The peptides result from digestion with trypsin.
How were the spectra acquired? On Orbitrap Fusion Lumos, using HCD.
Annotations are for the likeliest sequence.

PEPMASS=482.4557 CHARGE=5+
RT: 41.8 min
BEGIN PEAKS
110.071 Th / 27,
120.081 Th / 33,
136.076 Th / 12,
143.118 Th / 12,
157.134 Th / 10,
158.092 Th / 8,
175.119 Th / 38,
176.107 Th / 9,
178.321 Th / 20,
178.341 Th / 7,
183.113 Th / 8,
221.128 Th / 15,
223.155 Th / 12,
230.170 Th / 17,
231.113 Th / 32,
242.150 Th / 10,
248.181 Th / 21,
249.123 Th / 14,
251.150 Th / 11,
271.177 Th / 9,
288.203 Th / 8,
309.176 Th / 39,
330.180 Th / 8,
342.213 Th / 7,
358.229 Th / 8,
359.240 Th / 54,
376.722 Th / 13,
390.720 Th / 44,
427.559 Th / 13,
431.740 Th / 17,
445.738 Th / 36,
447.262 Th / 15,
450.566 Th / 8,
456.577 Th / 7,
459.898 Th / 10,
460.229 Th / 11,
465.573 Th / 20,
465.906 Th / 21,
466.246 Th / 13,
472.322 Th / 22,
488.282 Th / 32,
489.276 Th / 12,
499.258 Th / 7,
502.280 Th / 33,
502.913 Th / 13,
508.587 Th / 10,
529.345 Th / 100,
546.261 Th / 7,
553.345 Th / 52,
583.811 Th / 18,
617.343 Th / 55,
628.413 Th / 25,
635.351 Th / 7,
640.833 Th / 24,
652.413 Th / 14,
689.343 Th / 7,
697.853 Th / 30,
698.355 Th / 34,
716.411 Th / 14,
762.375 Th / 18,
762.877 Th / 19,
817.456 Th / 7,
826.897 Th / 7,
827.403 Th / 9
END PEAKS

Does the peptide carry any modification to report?
Yes, specifically a TMT 6/10/11-plex tag on the N-terminus.

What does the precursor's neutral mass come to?
Neutral mass: 2407.242 Da; formula: (m/z − 1.00728) × 5.

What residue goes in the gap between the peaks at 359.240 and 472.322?
Spacing 113.082 -> leucine or isoleucine (L/I), residue mass 113.084.

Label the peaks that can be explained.
175.119 -> y1, 288.203 -> y2, 359.240 -> y3, 472.322 -> y4, 529.345 -> y5, 628.413 -> y6, 445.738 -> b6²⁺, 502.280 -> b7²⁺, 583.811 -> b8²⁺, 640.833 -> b9²⁺, 427.559 -> b9³⁺, 697.853 -> b10²⁺, 465.573 -> b10³⁺, 762.375 -> b11²⁺, 508.587 -> b11³⁺, 826.897 -> b12²⁺, 158.092 -> y1-NH3, 271.177 -> y2-NH3, 342.213 -> y3-NH3, 689.343 -> b10-NH3²⁺, 223.155 -> int. HL-CO, 242.150 -> int. GLA, 251.150 -> int. HL, 110.071 -> Imm-H, 136.076 -> Imm-Y, 230.170 -> intact tag, 465.906 -> b10³⁺ 13C, 698.355 -> b10²⁺ 13C, 762.877 -> b11²⁺ 13C, 827.403 -> b12²⁺ 13C

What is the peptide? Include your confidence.
  (tmt)-HIDSAHLYNNEEQVGLAIR [99%]

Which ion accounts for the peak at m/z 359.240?
The ion y3 gives the peak at m/z 359.240; it corresponds to the last 3 residues (AIR), charge 1+.